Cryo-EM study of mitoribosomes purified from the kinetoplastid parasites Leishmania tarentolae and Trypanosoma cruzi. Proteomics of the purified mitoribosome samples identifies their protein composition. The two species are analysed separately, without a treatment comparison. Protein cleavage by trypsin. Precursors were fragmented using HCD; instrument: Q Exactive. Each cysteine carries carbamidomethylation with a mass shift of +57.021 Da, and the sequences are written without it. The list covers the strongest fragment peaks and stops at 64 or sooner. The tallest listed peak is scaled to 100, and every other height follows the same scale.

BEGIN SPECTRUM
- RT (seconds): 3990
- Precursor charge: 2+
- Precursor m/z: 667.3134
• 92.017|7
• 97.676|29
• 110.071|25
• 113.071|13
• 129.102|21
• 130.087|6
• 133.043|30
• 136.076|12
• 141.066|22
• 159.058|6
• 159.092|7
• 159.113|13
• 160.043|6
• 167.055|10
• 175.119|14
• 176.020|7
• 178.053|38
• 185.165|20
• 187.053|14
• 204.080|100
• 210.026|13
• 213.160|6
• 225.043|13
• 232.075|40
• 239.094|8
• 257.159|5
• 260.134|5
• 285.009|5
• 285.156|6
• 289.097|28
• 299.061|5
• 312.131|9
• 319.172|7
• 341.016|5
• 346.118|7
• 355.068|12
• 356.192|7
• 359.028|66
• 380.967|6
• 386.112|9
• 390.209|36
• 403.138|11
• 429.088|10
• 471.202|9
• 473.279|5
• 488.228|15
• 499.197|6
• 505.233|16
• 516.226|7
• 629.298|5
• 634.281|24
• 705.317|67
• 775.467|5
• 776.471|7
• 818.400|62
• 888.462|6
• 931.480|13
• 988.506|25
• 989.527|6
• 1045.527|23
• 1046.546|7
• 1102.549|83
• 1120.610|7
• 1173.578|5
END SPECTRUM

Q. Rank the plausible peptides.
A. CAGGGLLAEDASGR [0.99]

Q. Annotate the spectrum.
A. 133.043 (a1) | 175.119 (y1) | 204.080 (a2) | 232.075 (b2) | 285.156 (internal GGGL) | 289.097 (b3) | 319.172 (y3) | 346.118 (b4) | 390.209 (y4) | 403.138 (b5) | 488.228 (a6) | 505.233 (y5) | 516.226 (b6) | 634.281 (y6) | 705.317 (y7) | 818.400 (y8) | 931.480 (y9) | 988.506 (y10) | 1045.527 (y11) | 1102.549 (y12) | 1173.578 (y13)